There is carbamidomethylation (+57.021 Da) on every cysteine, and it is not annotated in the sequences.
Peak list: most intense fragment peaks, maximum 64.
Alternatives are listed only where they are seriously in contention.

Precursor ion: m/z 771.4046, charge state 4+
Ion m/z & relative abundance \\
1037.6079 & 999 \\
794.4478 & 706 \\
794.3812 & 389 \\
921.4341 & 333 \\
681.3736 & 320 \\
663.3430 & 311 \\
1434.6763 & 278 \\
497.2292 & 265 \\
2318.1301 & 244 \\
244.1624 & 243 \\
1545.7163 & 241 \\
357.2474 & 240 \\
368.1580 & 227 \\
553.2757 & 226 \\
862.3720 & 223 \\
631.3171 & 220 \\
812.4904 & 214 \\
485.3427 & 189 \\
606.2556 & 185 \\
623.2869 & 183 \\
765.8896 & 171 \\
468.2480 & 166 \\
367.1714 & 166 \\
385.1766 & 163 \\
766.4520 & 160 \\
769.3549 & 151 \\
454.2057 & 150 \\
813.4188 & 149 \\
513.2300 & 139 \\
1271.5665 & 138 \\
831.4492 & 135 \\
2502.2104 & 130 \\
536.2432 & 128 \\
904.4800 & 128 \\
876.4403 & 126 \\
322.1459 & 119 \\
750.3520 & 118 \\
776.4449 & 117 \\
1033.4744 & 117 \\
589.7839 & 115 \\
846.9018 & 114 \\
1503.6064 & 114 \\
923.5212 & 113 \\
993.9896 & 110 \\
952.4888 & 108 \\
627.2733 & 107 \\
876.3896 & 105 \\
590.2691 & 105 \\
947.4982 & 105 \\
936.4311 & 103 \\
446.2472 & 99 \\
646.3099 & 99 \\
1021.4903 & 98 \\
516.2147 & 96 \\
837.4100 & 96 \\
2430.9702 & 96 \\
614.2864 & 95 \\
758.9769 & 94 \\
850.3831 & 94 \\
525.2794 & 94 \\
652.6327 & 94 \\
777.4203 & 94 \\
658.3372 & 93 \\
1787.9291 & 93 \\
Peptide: NLPQKNYYQQQQQQQQPQNNVKIPK
Confidence: very likely
Mods: none
Calculated mass: 3081.5744 Da
Bonds covered: 8 of 24
Species: Saccharomyces cerevisiae
Measured neutral mass: 3081.589 Da
Stretches of unproven order: N1-L2, P3-K5, N6-Y8, P17-Q18, N19-V21, P24-K25
Labelled peaks: 1037.6079 -> y9 | 794.3812 -> int(PQKNYY) | 244.1624 -> y2 | 357.2474 -> y3 | 631.3171 -> int(PQKNY) | 812.4904 -> y7 | 485.3427 -> y4 | 385.1766 -> int(QQQ) | 2502.2104 -> y20 | 923.5212 -> y8-NH3 | 952.4888 -> y23+++ | 1021.4903 -> b8

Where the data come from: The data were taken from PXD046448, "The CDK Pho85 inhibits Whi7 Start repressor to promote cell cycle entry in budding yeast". Sample species: Saccharomyces cerevisiae. Recorded for this sample: genotype: wild type; method: TiO2 phospho enrichment, timsTOF Flex ddaPASEF. Digestion protease: trypsin.